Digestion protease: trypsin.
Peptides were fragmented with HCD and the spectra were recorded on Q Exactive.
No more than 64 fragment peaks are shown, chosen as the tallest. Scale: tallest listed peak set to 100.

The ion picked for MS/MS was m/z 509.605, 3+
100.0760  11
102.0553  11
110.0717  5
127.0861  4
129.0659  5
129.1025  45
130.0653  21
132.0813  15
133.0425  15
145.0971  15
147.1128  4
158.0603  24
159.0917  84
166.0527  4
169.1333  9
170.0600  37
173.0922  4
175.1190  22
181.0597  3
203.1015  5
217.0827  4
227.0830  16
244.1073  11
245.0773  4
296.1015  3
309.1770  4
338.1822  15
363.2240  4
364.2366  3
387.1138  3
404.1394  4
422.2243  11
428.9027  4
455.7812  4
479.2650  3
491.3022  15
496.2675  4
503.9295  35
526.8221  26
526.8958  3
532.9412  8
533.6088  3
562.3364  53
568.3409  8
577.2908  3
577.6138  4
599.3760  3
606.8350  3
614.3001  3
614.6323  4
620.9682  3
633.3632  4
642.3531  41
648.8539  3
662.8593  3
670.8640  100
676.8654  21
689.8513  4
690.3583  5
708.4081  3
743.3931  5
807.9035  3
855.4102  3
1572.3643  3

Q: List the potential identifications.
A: WGC(+57.02)AAAGKPRPTVR
Confidence: 99%

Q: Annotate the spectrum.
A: 175.1190 -> y1 | 363.2240 -> y6++ | 455.7812 -> y8++ | 491.3022 -> y9++ | 526.8221 -> y10++ | 562.3364 -> y11++ | 642.3531 -> y12++ | 670.8640 -> y13++ | 244.1073 -> b2 | 404.1394 -> b3 | 708.4081 -> y6-NH3 | 503.9295 -> parent-NH3+++ | 129.0659 -> internal-AG | 133.0425 -> imm. C(cam) | 159.0917 -> imm. W

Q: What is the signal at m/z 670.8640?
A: m/z 670.8640 is due to y13++, that is, the last 13 residues (GCAAAGKPRPTVR), charge 2+.

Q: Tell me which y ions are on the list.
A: y1, y6, y8, y9, y10, y11, y12 and y13.